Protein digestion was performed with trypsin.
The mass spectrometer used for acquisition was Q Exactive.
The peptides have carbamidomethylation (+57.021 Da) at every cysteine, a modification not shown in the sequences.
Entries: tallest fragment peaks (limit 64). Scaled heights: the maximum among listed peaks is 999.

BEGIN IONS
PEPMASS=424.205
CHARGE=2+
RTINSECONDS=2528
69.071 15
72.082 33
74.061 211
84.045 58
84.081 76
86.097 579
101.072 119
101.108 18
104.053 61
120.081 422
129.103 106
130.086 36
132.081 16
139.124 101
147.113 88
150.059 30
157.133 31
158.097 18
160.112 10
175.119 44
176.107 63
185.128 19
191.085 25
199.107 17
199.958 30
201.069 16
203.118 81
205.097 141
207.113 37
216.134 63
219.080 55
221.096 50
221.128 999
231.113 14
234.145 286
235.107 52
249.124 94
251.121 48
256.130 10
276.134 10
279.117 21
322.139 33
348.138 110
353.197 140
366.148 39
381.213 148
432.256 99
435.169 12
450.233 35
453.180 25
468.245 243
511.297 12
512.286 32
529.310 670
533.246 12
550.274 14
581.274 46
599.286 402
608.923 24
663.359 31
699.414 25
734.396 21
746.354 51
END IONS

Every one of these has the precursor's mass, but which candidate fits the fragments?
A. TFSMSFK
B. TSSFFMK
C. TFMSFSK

Option C: TFMSFSK.

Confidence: confident
Ion assignments: {"74.061": "a1", "84.081": "immonium K-NH3", "101.108": "immonium K", "104.053": "immonium M", "120.081": "immonium F", "129.103": "y1-H2O", "130.086": "y1-NH3", "147.113": "y1", "191.085": "internal-MS-CO", "201.069": "internal-MS-H2O", "207.113": "internal-SF-CO", "216.134": "y2-H2O", "219.080": "internal-MS", "221.128": "a2", "231.113": "b2-H2O", "234.145": "y2", "235.107": "internal-SF", "249.124": "b2", "251.121": "internal-FM-CO", "279.117": "internal-FM", "322.139": "internal-SFS", "348.138": "internal-FMS-H2O", "366.148": "internal-FMS", "381.213": "y3", "450.233": "y4-H2O", "453.180": "internal-MSFS", "468.245": "y4", "581.274": "y5-H2O", "599.286": "y5", "746.354": "y6"}